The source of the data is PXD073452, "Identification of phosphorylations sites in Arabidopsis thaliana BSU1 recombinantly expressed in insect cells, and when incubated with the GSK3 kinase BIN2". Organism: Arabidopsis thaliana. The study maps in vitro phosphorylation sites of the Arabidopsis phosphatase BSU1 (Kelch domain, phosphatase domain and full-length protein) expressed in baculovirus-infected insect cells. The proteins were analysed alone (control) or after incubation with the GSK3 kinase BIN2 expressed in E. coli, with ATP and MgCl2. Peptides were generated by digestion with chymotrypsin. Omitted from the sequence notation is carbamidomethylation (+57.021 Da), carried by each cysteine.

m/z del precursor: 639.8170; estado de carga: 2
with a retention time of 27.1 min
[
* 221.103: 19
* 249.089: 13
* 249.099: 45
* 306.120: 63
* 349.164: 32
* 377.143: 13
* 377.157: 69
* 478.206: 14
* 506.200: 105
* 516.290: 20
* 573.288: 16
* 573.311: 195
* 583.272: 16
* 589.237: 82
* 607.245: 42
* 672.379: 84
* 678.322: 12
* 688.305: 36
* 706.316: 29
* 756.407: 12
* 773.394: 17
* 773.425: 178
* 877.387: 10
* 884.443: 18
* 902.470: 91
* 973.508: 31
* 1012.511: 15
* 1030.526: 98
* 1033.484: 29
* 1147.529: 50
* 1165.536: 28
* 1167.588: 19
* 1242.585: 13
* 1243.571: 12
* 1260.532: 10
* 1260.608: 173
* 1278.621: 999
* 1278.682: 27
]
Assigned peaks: 516.290: y5, 573.311: y6, 672.379: y7, 773.425: y8, 902.470: y9, 973.508: y10, 1030.526: y11, 1167.588: y12, 249.099: b2, 306.120: b3, 377.157: b4, 506.200: b5, 607.245: b6, 706.316: b7, 877.387: b9, 1033.484: b10, 1147.529: b12, 756.407: y8-NH3, 1012.511: y11-H2O, 589.237: b6-H2O, 688.305: b7-H2O, 221.103: a2, 349.164: a4, 478.206: a5, 678.322: a7, 1278.621: precursor
Proposed sequence: (-17.03)-QHGAETVGNRGGL
Probability: 99%
Lower-ranked matches: none
Modifications: cyclisation to pyroglutamate on the N-terminus; Formula: C52H83N19O19; Theoretical neutral mass: 1277.6113 Da; Mass error: +6.4 ppm